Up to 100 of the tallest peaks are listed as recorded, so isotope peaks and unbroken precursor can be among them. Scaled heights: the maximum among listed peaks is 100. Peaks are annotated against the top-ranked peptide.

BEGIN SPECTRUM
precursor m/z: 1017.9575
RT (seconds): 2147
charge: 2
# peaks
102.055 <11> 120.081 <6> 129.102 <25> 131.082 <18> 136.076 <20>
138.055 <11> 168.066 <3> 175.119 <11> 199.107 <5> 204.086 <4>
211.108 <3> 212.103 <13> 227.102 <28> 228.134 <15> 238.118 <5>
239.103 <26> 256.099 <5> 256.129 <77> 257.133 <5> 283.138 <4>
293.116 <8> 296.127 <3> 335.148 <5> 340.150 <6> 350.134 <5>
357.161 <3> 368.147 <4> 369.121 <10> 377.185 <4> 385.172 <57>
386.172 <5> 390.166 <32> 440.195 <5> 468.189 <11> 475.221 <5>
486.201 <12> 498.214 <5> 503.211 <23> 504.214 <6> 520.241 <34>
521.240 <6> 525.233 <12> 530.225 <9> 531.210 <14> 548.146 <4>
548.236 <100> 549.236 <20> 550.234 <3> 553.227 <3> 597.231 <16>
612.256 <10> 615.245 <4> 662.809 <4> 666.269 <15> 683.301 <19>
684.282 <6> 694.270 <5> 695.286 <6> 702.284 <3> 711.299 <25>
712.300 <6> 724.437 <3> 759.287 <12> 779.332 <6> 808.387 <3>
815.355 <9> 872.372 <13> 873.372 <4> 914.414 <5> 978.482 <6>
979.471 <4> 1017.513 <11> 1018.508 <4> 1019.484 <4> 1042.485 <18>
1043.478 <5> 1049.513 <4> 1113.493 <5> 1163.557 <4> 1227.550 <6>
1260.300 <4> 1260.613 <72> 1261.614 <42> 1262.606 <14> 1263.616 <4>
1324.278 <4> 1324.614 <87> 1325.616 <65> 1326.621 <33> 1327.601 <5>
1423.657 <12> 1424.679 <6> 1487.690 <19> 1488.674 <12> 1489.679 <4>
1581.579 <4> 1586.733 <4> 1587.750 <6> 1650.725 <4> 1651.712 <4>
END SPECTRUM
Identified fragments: 175.119 y1 +R, 335.148 y2 +C[Carbamidomethyl], 498.214 y3 +Y, 612.256 y4 +N, 759.287 y5 +M[Oxidation], 872.372 y6 +I, 1042.485 y8 +GL, 1227.550 y10 +NA, 1324.614 y11 +P, 662.809 y11^2, 1487.690 y12 +Y, 1650.725 y13 +Y, 256.129 b2 +[Carbamidomethyl]-TP, 385.172 b3 +E, 548.236 b4 +Y, 711.299 b5 +Y, 1423.657 b12, 978.482 y8-64, 1163.557 y10-64, 1260.613 y11-64, 1586.733 y13-64, 238.118 b2-18, 530.225 b4-18, 131.082 a1, 228.134 a2, 520.241 a4, 683.301 a5, 199.107 internal-PE-28, 212.103 internal-PN, 227.102 internal-PE, 283.138 internal-PNA, 390.166 internal-PEY, 553.227 internal-PEYY, 102.055 immonium E, 136.076 immonium Y, 257.133 b2+i, 386.172 b3+i, 521.240 a4+i, 549.236 b4+i, 712.300 b5+i, 873.372 y6+i, 1261.614 y11-64+i, 1262.606 y11-64+2i, 1263.616 y11-64+3i, 1325.616 y11+i, 1326.621 y11+2i, 1587.750 y13-64+i
ID: [Carbamidomethyl]-TPEYYPNAGLIM[Oxidation]NYC[Carbamidomethyl]R (more likely than not, 70%)

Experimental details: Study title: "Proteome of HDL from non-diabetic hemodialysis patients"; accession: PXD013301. The biological source of the sample is Homo sapiens. Conditions of this sample: material: HDL from plasma; clinical group: hemodialysis, non-diabetic. Protease: trypsin. Spectra from Q Exactive.